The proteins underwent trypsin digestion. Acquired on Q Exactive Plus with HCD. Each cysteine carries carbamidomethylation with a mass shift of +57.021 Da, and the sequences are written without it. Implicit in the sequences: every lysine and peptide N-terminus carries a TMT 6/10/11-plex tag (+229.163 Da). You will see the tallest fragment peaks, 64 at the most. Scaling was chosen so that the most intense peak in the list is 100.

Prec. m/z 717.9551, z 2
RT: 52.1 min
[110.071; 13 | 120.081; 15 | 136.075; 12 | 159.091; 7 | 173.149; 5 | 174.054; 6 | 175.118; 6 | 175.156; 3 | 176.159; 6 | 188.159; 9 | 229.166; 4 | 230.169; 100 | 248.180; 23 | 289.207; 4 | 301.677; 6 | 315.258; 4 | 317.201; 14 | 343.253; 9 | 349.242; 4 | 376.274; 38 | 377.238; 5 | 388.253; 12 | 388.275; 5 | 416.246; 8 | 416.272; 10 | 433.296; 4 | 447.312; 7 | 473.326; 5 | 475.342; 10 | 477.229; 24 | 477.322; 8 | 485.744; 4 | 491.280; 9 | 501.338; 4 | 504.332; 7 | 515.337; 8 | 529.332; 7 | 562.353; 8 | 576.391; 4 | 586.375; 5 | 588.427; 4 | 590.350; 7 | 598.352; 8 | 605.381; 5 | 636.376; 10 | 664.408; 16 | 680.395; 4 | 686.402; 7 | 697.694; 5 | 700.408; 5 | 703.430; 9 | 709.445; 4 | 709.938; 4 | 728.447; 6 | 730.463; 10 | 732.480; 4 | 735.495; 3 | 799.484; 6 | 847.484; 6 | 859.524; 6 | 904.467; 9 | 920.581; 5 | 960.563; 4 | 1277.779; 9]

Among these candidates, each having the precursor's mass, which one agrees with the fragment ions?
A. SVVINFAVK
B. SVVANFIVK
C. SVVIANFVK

Answer: B, SVVANFIVK.

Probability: 0.99
Fragment annotation:
| m/z | ion |
|---|---|
| 230.169 | cleaved tag |
| 376.274 | y1+ |
| 120.081 | imm(F) |
| 317.201 | b1+ |
| 475.342 | y2+ |
| 416.272 | b2+ |
| 515.337 | b3+ |
| 847.484 | b6+ |
| 586.375 | b4+ |
| 920.581 | y6+ |
| 388.275 | a2+ |
| 588.427 | y3+ |
| 289.207 | a1+ |
| 960.563 | b7+ |
| 709.445 | precursor-NH3++ |
| 735.495 | y4+ |